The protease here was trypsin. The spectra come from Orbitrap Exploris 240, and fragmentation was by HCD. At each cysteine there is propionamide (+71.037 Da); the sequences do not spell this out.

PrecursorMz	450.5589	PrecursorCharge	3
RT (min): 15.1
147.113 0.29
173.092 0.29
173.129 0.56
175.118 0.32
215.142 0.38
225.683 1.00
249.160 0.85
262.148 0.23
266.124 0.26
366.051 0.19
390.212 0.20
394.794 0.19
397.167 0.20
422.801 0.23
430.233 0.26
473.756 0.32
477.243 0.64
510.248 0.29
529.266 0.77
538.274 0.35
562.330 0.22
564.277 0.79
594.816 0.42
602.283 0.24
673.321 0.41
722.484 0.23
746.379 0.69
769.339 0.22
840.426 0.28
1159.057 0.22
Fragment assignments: 175.12 y1; 262.15 y2; 266.12 int. AGH; 397.17 b4; 477.24 y5; 510.25 b5; 564.28 y6; 673.32 b6; 840.43 y8
Interpretation: MAGHIYISGSASR
How sure: very high, 99%
Mods: none
Formula: C57H92N18O18S
Intensity explained: 30%
Cleavages seen: 7 of 12
Cleavage: one end was not made by the enzyme
Residues the ladder does not order: M1-H4, G9-A11